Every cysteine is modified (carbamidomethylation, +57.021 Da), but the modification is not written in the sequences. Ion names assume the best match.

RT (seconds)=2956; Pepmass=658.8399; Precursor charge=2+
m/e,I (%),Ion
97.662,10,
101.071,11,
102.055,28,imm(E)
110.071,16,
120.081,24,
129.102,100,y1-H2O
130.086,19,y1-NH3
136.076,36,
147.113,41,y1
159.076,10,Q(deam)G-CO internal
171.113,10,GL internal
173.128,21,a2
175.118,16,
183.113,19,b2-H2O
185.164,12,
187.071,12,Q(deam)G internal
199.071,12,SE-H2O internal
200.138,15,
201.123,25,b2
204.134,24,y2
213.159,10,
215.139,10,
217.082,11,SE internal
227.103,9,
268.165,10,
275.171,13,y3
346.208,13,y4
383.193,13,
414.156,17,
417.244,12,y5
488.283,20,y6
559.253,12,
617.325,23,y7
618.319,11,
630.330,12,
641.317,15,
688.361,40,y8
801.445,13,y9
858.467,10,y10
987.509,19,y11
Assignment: LSEQ(deam)GLAEAAAAGK
Confidence: 99%
Other candidates: none close
PTMs: deamidation on Q4
Formula: C55H93N15O22
Monoisotopic mass: 1315.6620 Da
Cleavages seen: 12 of 13
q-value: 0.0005
Observed mass: 1315.665 Da
Residues the ladder does not order: L1-S2

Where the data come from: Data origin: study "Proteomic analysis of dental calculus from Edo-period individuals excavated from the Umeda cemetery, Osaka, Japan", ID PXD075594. Calculus (<10 mg) decalcified with EDTA (Tryps-IN protocol); EDTA supernatant and washed pellet fractions digested with trypsin and Lys-C, C18 StageTip cleanup; LC-MS/MS on Orbitrap Q Exactive Plus. Experimental condition: organism: Homo sapiens; material: dental calculus (archaeological). For digestion, trypsin was used. The measurements used Q Exactive Plus as the mass spectrometer and HCD for fragmentation.